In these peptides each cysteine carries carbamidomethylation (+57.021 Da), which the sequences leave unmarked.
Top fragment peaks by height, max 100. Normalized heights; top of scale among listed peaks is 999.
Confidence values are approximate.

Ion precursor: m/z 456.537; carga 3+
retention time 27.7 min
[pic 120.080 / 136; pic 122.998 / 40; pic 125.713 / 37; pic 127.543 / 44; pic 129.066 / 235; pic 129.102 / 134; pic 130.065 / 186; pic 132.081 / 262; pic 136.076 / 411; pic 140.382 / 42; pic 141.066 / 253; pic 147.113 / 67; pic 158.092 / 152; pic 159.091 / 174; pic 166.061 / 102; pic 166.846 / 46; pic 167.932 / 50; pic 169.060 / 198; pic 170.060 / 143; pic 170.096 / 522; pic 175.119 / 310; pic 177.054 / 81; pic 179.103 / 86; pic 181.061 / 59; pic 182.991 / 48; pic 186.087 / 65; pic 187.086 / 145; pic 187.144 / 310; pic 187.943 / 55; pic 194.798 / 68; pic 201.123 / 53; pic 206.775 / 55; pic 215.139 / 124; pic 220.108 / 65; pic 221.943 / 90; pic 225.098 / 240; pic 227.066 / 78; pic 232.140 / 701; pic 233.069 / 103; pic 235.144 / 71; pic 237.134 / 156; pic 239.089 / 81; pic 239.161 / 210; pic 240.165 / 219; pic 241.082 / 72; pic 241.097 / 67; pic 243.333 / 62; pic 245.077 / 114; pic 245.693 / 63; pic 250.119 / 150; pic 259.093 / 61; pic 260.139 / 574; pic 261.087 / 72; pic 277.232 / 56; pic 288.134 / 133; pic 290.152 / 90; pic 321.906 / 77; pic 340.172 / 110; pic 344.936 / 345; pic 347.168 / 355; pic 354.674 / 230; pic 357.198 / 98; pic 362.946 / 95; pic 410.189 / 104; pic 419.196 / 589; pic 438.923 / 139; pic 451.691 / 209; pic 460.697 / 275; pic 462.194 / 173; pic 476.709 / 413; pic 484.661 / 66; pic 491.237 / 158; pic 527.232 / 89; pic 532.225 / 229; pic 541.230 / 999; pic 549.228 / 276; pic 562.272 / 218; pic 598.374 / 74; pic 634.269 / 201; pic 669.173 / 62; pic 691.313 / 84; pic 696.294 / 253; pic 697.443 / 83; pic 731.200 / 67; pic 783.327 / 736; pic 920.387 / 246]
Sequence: ANYVHSFSDDGR
Estimated probability: 0.99
Elemental formula: C58H82N18O21
Calculated monoisotopic mass: 1366.5902 Da
Bond coverage: 9 of 11
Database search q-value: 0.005
Observed mass: 1366.589 Da
Order not shown by the fragments: A1-N2, Y3-V4
Marked peaks: 175.119 (y1); 232.140 (y2); 347.168 (y3); 462.194 (y4); 549.228 (y5); 696.294 (y6); 783.327 (y7); 920.387 (y8); 460.697 (y8++); 186.087 (b2); 410.189 (b7++); 451.691 (y8-H2O++); 169.060 (b2-NH3); 158.092 (a2); 120.080 (Imm-F); 136.076 (Imm-Y)

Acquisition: Digestion: trypsin. Instrument of acquisition: Orbitrap Fusion.